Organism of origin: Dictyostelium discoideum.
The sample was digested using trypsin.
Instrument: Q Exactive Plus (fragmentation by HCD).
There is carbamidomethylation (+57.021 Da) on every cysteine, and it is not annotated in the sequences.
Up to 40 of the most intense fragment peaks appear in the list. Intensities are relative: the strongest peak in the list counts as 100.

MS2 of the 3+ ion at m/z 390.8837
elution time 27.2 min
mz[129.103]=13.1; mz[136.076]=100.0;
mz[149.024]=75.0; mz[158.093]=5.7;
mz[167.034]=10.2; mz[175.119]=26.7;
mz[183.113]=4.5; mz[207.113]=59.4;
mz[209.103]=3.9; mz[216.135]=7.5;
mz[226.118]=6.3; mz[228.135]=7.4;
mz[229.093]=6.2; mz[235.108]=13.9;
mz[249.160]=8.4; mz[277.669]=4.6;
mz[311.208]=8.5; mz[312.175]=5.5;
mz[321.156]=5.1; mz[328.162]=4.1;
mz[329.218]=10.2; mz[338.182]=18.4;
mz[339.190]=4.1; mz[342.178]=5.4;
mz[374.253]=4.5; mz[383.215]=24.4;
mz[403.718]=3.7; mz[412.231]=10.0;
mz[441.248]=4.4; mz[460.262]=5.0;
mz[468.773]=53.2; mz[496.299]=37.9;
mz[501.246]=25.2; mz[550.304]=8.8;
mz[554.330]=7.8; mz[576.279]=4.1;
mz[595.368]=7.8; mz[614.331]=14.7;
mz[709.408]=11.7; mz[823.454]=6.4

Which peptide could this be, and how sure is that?
AYLNNVLAHR [99%]

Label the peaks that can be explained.
136.076 is immonium Y, 158.093 is y1-NH3, 175.119 is y1, 207.113 is a2, 209.103 is internal AH, 228.135 is internal LN, 229.093 is internal NN, 235.108 is b2, 312.175 is y2, 328.162 is internal NNV, 342.178 is internal LNN, 383.215 is y3, 403.718 is y7-NH3^2, 412.231 is y7^2, 441.248 is internal LNNV, 460.262 is y8-NH3^2, 468.773 is y8^2, 496.299 is y4, 550.304 is y9^2, 576.279 is b5, 595.368 is y5, 709.408 is y6, 823.454 is y7